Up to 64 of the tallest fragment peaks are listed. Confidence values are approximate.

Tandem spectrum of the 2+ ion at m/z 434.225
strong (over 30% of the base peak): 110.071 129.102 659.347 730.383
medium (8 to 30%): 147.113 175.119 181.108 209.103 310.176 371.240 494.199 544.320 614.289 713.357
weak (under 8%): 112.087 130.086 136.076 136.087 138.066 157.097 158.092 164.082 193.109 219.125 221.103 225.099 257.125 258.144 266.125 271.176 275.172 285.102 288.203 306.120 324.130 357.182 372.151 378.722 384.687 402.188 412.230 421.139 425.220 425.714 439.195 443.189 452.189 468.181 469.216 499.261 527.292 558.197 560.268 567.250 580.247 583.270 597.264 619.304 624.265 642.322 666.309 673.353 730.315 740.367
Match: HADQQIR, secure, 99%
Theoretical neutral mass: 866.4359 Da | Backbone bonds with an ion: 6 of 6 | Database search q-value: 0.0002 | Protein: Large ribosomal subunit protein uL1 (rplA, A0A857DFP6) | Position in protein: 54-60 | Organism: Dehalobacter restrictus | Measured neutral mass: 866.435 Da
Assigned peaks:
110.071	imm H
112.087	imm R-NH3
158.092	y1-NH3
175.119	y1
181.108	a2
209.103	b2
257.125	QQ internal
271.176	y2-NH3
288.203	y2
306.120	b3-H2O
324.130	b3
357.182	y6-NH3²⁺
372.151	DQQ internal
425.220	precursor-H2O²⁺
425.714	precursor-NH3²⁺
443.189	ADQQ internal
452.189	b4
527.292	y4-NH3
544.320	y4
580.247	b5
642.322	y5-NH3
659.347	y5
713.357	y6-NH3
730.383	y6

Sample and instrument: The peptides result from digestion with trypsin. Setup: Orbitrap Exploris 480, HCD.